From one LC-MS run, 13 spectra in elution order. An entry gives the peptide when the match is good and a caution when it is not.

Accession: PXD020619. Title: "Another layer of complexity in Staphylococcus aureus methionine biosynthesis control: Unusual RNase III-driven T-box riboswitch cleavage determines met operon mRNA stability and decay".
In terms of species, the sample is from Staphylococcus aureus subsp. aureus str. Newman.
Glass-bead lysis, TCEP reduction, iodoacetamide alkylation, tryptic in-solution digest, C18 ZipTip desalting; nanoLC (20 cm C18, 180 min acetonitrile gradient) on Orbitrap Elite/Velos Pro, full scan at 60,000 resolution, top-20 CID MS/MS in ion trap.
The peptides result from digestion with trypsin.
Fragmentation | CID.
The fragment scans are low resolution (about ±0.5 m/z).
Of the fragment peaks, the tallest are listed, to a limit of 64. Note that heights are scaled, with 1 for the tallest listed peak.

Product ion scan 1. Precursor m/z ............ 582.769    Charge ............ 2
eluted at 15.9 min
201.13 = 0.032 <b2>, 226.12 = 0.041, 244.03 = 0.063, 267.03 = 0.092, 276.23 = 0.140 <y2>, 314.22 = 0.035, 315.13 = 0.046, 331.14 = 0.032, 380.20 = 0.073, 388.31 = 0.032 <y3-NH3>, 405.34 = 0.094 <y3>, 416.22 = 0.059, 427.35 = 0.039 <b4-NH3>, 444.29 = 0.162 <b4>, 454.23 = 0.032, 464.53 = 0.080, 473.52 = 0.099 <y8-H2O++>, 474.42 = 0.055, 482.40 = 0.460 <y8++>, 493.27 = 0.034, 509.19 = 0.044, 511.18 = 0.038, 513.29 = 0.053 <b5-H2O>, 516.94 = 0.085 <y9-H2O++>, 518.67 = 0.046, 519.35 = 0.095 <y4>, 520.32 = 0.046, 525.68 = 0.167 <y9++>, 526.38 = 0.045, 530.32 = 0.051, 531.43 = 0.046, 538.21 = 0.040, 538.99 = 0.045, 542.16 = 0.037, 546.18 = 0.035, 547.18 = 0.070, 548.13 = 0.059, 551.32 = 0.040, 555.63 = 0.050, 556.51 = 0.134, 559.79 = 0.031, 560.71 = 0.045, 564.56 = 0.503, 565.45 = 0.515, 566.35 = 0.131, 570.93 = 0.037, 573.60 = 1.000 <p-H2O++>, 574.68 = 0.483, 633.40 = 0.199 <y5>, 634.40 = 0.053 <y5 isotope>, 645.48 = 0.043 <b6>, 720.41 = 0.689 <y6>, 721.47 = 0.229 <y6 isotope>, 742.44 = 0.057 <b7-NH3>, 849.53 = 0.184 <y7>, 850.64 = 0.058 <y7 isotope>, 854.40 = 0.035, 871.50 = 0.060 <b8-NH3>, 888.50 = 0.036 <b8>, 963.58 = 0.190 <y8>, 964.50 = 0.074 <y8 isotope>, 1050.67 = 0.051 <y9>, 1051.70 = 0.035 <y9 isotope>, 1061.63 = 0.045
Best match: LSNESNNETR via the M+1 peak
ID confidence: 99%
Modifications: none; Chemical formula: C44H74N16O21; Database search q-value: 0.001; Taxon: Staphylococcus aureus; Neutral mass: 1163.523 Da (M+1 peak)

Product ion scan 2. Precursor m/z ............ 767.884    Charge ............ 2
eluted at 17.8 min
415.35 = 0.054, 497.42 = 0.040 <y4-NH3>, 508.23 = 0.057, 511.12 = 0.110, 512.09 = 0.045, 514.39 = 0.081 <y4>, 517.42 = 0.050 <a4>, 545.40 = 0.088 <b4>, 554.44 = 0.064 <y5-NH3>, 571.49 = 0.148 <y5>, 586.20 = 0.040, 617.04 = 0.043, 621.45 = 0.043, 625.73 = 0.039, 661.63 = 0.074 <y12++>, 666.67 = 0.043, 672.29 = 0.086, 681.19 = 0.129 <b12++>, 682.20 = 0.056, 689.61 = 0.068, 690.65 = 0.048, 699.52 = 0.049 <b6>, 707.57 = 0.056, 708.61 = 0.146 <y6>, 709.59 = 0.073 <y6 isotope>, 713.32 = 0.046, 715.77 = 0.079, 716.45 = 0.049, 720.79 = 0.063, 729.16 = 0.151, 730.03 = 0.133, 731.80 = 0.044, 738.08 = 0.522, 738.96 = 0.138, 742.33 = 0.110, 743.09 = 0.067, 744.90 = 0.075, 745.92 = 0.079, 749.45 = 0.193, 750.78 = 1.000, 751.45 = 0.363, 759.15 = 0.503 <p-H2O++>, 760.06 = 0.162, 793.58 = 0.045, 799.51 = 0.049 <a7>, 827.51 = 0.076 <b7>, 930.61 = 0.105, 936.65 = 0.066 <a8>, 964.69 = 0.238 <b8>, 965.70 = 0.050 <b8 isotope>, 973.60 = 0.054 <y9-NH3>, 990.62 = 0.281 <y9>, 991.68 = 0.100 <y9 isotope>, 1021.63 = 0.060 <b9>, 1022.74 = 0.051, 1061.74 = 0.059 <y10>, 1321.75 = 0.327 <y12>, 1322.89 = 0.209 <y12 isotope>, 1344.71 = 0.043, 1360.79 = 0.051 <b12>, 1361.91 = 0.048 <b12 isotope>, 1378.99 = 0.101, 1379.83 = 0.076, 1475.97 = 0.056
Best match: [Carbamidomethyl]-RPYAPGQHGPNQR
ID confidence: 65%
Next best: something else [35%]
Neutral mass: 1533.753 Da

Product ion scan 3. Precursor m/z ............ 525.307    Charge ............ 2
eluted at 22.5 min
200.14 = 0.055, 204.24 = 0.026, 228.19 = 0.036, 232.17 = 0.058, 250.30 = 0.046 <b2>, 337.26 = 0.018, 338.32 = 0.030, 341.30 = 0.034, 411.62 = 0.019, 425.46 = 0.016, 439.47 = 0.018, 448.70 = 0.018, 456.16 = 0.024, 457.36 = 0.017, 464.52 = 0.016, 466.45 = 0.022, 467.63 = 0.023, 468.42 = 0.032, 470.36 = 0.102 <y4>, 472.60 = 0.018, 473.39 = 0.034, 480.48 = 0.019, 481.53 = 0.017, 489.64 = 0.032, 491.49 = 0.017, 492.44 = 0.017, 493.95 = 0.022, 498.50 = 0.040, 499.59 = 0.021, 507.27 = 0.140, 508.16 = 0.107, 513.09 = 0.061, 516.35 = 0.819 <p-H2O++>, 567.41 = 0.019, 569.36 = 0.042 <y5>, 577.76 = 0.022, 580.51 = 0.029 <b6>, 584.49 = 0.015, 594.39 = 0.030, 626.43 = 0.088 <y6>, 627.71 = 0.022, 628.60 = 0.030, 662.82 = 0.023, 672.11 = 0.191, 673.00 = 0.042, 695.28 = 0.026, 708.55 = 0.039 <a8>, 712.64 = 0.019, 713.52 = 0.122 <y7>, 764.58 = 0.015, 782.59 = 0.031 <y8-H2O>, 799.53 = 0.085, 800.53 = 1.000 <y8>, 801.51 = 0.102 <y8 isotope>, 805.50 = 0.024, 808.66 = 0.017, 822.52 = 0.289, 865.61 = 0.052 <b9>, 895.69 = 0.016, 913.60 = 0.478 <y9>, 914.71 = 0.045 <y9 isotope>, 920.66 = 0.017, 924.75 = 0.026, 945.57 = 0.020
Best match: K[Label:13C(6)15N(2)]ISSGVGVER[Label:13C(6)15N(4)]
ID confidence: 99%
Modifications: a heavy SILAC label on K1 and a heavy SILAC label on R10; Chemical formula: C31[13C]12H78N8[15N]6O15; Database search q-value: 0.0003; Taxon: Staphylococcus aureus; Neutral mass: 1048.599 Da

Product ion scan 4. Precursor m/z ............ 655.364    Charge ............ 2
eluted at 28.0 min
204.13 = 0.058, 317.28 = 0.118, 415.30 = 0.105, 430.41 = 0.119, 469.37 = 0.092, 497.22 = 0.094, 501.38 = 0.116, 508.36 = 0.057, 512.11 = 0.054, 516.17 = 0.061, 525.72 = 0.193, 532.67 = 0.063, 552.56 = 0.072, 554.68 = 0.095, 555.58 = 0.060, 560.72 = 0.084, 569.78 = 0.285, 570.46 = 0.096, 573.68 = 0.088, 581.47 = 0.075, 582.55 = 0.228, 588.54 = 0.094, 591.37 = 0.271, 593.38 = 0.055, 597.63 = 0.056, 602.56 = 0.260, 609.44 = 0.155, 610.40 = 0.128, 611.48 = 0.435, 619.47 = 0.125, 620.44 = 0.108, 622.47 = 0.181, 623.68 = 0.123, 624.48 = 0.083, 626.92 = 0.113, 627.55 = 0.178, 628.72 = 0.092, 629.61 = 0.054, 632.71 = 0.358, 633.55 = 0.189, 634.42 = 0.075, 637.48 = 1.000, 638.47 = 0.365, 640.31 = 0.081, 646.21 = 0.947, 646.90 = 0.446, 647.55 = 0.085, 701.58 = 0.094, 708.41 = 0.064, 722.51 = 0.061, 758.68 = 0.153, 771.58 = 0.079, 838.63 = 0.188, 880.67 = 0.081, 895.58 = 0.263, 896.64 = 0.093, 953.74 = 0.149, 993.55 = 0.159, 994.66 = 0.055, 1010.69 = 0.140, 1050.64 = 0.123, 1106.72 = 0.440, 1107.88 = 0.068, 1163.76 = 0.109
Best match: no reliable match
Neutral mass: 1308.713 Da

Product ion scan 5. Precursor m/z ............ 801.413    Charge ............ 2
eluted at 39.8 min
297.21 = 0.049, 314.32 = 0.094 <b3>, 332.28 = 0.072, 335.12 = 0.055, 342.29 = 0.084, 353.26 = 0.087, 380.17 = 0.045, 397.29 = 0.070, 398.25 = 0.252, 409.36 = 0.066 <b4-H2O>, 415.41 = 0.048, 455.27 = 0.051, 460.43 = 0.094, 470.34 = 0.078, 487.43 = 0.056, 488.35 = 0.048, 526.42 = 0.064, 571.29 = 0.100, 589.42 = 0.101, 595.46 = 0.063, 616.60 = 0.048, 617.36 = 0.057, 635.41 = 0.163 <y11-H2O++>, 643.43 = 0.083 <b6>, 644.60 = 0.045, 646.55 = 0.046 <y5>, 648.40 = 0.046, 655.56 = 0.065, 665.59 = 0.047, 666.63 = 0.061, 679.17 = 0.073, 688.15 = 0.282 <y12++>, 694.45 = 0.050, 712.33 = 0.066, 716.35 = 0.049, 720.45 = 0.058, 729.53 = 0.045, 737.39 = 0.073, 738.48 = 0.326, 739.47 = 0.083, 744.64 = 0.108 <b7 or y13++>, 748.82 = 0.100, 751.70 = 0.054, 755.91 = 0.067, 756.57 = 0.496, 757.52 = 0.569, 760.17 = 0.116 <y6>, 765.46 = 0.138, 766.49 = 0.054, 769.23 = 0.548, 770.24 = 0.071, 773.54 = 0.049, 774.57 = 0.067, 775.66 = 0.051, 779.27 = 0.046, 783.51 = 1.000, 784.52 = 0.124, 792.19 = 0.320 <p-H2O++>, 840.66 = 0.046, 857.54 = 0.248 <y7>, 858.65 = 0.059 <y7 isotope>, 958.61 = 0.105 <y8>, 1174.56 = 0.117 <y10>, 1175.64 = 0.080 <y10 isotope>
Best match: IISISETPNHNTM[Oxidation]K via the M+1 peak
ID confidence: 85%
Next best: something else [15%]
Modifications: oxidation on M13; Chemical formula: C67H113N19O24S; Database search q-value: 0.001; Taxon: Staphylococcus aureus; Neutral mass: 1600.811 Da (M+1 peak)

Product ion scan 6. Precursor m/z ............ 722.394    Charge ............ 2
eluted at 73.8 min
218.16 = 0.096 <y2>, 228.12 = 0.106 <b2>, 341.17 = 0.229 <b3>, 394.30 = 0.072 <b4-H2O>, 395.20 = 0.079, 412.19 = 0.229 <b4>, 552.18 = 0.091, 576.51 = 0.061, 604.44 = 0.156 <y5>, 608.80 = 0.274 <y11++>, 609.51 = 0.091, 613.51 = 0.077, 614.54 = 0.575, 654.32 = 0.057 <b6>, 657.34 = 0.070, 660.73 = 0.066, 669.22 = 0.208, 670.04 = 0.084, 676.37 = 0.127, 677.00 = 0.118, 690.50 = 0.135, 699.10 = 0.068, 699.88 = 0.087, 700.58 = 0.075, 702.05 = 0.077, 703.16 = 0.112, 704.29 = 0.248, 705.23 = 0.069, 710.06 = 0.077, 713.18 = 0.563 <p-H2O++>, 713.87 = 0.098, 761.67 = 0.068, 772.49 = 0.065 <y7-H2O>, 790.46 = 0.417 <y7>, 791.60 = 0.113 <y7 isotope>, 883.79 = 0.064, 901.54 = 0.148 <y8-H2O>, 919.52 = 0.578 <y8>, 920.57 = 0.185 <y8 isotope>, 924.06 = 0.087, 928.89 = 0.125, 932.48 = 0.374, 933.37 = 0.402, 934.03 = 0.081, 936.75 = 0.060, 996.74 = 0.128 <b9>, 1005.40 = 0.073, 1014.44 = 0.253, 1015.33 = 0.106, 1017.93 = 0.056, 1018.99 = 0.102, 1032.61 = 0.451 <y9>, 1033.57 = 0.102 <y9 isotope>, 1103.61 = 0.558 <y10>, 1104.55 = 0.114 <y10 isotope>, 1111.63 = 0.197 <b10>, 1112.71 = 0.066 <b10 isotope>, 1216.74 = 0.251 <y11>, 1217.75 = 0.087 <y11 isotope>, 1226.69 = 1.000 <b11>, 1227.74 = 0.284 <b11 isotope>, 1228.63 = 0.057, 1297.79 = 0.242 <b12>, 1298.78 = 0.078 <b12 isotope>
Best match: [Carbamidomethyl]-GLLAIESVRDDAK
ID confidence: 65%
Next best: something else [35%]
Neutral mass: 1442.773 Da

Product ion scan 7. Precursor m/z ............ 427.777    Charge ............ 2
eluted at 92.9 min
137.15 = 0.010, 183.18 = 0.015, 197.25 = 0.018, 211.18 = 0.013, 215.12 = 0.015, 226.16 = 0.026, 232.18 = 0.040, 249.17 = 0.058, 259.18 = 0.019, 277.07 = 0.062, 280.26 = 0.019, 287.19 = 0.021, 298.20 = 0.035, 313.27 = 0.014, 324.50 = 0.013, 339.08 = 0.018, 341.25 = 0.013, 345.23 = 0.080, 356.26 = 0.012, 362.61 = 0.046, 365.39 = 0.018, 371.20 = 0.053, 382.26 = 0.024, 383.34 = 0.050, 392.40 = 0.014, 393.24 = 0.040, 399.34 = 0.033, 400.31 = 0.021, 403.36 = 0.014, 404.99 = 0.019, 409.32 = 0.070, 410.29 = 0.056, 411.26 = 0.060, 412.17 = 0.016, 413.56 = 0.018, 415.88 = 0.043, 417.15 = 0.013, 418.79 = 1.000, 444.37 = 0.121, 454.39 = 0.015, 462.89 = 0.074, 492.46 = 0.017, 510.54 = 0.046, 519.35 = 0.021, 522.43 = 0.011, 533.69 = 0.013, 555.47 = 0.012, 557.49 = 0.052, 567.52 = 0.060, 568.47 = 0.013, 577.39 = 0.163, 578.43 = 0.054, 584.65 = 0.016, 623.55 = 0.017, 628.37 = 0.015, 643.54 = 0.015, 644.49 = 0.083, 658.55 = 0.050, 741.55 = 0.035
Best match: none found
Neutral mass: 853.539 Da

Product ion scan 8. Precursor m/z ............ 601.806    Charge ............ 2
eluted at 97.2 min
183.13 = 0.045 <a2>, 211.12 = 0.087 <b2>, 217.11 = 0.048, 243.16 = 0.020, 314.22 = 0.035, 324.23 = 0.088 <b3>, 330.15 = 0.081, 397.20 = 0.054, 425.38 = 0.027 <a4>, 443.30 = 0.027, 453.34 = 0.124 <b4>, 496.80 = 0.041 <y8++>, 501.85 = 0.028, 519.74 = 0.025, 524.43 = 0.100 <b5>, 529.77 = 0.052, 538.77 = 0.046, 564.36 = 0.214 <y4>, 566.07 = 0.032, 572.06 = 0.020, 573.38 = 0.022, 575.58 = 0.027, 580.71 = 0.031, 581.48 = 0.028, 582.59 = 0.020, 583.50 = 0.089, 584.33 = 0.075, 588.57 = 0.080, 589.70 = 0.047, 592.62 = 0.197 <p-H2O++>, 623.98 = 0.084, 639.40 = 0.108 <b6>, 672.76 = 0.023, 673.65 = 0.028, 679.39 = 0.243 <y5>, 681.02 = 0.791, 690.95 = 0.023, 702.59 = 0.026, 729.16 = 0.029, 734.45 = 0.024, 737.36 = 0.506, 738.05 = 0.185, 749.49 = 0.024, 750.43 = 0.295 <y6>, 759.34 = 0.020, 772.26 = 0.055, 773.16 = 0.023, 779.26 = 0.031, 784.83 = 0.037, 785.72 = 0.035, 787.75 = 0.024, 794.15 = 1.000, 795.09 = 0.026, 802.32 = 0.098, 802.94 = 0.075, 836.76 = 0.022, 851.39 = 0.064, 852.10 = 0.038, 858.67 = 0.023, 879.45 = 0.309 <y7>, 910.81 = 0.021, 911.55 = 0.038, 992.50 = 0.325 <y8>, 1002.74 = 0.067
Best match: [Delta:H(2)C(2)]-ALLEADPEYR
ID confidence: 85%
Next best: something else [15%]
Modifications: an acetaldehyde adduct on the N-terminus; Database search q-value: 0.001; Taxon: Staphylococcus aureus; Neutral mass: 1201.597 Da

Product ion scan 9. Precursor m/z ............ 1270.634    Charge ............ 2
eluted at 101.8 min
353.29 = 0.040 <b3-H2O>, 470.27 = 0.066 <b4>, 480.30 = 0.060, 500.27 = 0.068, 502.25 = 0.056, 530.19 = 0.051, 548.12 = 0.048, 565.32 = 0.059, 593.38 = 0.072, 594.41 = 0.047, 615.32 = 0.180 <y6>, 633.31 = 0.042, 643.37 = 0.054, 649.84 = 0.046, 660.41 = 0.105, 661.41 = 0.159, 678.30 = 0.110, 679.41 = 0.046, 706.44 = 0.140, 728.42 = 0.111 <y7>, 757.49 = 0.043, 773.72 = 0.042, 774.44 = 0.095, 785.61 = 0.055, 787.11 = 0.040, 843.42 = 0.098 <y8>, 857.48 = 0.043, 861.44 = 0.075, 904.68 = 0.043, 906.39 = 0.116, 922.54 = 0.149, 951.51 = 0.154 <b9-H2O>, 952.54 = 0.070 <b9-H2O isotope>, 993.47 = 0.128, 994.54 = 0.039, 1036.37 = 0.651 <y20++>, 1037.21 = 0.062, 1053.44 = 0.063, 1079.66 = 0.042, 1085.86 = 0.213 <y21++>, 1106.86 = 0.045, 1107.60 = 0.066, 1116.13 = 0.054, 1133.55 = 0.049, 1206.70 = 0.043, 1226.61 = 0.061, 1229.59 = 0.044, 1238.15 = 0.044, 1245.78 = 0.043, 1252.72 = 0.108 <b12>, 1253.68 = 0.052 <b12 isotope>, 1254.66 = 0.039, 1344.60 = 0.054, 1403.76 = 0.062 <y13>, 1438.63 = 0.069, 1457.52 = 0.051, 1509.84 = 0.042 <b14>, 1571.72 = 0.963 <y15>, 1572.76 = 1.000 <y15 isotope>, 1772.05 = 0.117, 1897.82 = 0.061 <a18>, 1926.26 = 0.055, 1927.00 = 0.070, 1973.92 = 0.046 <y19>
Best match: [Carbamidomethyl]-ITVVPSDSIPADQEGMDIGPNTVK
ID confidence: 30%
Next best: something else [70%]
Neutral mass: 2539.253 Da

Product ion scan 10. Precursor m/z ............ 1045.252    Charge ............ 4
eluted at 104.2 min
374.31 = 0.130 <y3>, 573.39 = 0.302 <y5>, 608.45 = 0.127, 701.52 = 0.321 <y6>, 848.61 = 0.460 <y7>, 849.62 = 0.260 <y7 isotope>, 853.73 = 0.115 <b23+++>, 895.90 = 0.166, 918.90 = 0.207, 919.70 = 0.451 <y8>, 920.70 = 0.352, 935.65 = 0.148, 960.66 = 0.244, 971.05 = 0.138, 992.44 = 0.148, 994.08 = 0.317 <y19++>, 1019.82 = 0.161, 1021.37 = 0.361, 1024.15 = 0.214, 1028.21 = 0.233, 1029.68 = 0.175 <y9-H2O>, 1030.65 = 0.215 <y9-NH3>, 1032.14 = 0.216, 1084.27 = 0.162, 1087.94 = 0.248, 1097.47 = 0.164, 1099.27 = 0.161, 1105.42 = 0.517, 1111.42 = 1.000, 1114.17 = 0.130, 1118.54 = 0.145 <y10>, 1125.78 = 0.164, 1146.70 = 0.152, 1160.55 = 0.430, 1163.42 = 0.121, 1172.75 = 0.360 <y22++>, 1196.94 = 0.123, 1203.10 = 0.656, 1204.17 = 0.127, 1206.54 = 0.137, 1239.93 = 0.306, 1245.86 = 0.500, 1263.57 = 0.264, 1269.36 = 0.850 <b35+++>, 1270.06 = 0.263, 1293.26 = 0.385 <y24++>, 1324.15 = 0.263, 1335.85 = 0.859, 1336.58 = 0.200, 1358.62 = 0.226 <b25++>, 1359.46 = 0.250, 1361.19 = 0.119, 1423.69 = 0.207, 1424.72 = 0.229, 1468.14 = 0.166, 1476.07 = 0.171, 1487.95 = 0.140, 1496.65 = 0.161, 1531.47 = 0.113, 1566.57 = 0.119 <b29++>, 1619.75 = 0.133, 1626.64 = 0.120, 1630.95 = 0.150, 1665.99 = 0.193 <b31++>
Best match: YYINGKEVSPEELAQLTQQGGN[Deamidated]HSAEQSAQAFQQAAQR
ID confidence: 30%
Next best: YYIN[Deamidated]GKEVSPEELAQLTQQGGNHSAEQSAQAFQQAAQR [10%]; something else [60%]
Neutral mass: 4176.979 Da

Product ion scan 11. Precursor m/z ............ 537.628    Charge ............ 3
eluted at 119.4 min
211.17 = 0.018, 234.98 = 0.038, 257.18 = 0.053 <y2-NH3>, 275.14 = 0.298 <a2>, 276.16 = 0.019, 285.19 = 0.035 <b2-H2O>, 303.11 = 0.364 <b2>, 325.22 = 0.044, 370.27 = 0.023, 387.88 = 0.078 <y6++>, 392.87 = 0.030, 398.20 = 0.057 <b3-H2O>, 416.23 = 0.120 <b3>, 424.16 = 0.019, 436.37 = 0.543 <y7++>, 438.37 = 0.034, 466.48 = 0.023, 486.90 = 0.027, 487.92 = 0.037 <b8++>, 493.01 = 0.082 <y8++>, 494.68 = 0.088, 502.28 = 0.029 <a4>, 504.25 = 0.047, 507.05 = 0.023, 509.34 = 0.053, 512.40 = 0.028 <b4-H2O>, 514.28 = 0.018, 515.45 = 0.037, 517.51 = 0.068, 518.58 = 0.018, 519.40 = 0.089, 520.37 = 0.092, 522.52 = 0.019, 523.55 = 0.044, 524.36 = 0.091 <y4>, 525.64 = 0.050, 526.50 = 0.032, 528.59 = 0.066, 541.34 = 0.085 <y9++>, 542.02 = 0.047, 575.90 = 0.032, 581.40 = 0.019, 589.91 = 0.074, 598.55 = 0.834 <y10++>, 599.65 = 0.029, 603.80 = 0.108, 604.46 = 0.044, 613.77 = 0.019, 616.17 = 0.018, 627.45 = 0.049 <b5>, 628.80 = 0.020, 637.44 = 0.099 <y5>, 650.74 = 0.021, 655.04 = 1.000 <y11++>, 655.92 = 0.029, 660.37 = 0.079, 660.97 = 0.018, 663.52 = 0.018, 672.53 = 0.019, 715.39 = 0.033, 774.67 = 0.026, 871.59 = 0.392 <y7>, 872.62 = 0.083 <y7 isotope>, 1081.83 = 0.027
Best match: [Delta:H(2)C(2)]-EFINPLPHISYVR
ID confidence: 85%
Next best: something else [15%]
Modifications: an acetaldehyde adduct on the N-terminus; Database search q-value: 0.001; Taxon: Staphylococcus aureus; Neutral mass: 1609.862 Da

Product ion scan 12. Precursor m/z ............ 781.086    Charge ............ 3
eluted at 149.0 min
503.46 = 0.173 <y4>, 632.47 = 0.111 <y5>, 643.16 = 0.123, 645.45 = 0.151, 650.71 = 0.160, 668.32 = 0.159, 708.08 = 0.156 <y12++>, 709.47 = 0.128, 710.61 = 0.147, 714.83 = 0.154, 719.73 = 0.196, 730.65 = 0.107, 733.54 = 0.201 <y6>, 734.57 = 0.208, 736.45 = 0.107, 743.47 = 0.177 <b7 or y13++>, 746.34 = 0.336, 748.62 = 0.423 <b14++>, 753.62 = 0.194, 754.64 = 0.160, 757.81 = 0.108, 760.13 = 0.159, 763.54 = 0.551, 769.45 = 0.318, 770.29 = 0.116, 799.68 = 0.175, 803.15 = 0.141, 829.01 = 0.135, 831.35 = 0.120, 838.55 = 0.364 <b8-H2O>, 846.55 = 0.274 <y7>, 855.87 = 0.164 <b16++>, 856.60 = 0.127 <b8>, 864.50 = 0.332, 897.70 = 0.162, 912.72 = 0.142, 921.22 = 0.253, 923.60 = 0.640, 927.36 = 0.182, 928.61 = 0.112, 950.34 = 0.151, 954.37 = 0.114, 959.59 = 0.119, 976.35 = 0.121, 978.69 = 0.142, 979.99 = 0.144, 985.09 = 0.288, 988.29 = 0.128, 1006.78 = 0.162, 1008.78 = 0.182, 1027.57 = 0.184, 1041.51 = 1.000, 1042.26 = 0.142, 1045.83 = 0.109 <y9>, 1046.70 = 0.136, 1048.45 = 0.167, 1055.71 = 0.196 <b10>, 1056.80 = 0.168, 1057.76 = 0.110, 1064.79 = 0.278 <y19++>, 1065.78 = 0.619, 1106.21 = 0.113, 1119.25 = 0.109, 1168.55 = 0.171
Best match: [Carbamidomethyl]-GVTVEEAIAQLQQAITEQLSR
ID confidence: 55%
Next best: GVTVEE[Carbamidomethyl]AIAQLQQAITEQLSR [5%]; something else [40%]
Neutral mass: 2340.236 Da

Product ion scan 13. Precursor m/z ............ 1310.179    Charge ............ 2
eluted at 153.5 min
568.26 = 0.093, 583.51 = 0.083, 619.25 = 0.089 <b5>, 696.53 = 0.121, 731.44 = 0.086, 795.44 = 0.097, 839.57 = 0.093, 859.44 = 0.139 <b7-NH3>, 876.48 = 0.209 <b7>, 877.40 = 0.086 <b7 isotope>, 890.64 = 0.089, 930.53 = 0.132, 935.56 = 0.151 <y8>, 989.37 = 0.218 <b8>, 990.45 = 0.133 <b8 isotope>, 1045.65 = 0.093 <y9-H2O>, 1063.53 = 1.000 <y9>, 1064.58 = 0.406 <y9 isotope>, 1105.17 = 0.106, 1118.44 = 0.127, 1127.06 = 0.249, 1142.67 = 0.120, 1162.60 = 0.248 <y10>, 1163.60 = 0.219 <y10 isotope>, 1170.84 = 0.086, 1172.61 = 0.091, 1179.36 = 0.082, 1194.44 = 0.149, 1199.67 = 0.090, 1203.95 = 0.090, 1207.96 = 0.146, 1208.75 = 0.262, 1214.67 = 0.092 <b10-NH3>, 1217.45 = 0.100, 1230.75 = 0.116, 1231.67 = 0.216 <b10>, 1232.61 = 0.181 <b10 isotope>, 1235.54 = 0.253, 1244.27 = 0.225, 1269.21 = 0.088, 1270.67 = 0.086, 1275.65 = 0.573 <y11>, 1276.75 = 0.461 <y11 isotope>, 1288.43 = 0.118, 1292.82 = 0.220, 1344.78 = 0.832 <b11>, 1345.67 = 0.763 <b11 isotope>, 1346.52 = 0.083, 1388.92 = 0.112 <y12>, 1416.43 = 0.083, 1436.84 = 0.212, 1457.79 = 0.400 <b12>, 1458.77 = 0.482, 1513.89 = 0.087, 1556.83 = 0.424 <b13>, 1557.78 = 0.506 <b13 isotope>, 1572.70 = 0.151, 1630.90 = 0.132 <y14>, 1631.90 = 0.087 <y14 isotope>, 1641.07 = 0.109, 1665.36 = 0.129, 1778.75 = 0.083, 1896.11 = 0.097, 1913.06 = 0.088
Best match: [Delta:H(2)C(2)]-MSQVFQEINQIIVKPLDEIYAD
ID confidence: 35%
Next best: something else [65%]
Neutral mass: 2618.343 Da